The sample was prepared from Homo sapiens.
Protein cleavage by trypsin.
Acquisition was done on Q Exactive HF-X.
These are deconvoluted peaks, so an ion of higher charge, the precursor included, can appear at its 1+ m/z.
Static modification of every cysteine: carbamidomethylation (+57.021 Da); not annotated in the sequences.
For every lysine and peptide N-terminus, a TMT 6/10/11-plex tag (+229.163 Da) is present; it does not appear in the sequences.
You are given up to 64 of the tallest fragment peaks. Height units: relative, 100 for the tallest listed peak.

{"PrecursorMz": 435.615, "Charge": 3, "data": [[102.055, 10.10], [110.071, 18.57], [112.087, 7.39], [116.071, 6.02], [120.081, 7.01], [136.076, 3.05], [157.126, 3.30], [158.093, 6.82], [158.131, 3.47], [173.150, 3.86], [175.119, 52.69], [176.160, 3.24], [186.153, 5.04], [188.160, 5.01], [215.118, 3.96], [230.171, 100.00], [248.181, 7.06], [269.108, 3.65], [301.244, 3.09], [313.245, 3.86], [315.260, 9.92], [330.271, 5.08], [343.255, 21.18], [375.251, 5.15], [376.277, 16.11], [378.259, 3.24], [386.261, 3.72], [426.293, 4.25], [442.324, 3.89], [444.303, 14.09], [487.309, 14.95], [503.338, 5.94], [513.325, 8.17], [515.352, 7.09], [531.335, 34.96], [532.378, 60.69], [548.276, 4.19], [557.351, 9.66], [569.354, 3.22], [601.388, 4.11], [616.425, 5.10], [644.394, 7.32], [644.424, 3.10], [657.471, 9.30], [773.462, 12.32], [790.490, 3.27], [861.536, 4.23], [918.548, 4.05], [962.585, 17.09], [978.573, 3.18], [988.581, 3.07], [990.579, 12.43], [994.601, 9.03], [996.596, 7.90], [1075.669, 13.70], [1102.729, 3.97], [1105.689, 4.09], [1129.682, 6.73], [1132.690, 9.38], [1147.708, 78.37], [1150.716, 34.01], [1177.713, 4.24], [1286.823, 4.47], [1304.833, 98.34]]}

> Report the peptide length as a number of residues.
Residue count: 7.

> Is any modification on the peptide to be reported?
Negative.

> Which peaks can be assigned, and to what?
102.055,imm. E
112.087,imm. R-NH3
158.093,y1-NH3
175.119,y1
230.171,tag ion
315.260,a1
343.255,b1
426.293,b2-H2O
444.303,b2
503.338,a3
513.325,b3-H2O
515.352,y2-NH3
531.335,b3
532.378,y2
557.351,b6-NH3²⁺
616.425,a4
644.394,y3-NH3
644.424,b4
773.462,b5
861.536,y5
962.585,y6
1304.833,p

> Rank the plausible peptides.
1. LTSIEKR (very high)

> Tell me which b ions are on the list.
b1, b2, b3, b4 and b5.

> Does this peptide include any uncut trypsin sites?
Yes: after K6 (1 in all).